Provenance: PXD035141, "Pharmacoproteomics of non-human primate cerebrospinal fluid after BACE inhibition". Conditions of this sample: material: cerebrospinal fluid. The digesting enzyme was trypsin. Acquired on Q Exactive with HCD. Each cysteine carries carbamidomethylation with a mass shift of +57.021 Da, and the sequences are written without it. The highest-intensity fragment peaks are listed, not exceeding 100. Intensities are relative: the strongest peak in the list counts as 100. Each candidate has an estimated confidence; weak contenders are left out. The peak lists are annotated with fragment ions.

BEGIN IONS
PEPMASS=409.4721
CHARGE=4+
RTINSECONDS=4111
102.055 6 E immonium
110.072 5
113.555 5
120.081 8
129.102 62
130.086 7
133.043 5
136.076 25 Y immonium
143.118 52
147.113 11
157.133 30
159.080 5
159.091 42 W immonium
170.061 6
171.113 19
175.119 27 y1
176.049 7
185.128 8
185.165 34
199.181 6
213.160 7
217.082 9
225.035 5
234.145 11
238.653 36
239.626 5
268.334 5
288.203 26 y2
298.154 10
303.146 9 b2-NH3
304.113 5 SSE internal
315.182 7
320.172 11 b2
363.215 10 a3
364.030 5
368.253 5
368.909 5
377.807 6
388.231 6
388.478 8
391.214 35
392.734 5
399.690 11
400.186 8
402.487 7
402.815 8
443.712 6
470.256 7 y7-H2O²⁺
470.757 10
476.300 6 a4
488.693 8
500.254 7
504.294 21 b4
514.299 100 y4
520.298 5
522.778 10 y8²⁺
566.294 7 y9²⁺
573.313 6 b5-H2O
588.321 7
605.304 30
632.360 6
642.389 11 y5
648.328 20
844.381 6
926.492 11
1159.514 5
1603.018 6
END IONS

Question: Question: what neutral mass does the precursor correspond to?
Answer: Multiplying (m/z − 1.00728) by 4 gives a neutral mass of 1633.859 Da.

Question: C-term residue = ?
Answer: That is arginine (R).

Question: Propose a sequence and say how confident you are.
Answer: YRALSSEWKPEIR (0.99)

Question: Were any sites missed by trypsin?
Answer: Missed cleavages: 1; C-terminal to R2.